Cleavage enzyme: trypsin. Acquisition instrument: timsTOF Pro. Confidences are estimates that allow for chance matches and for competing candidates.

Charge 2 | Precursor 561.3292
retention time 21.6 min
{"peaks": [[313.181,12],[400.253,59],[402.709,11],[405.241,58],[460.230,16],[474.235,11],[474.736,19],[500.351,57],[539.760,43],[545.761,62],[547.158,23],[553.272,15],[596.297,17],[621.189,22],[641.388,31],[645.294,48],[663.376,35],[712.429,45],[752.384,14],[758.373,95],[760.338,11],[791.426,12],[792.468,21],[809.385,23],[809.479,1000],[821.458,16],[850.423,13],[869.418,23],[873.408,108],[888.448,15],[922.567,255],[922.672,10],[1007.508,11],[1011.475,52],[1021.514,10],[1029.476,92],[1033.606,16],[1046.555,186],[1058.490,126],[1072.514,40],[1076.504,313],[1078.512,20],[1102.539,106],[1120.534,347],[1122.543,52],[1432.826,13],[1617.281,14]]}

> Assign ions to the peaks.
* 400.253 = y4
* 641.388 = y6 +LQ
* 712.429 = y7 +A
* 809.479 = y8 +P
* 405.241 = y8 2+
* 922.567 = y9 +I
* 313.181 = b3 +AQI
* 792.468 = y8-NH3
* 1033.606 = y10-NH3

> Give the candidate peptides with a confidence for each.
AQIPALQPGVK
Reliability: 0.99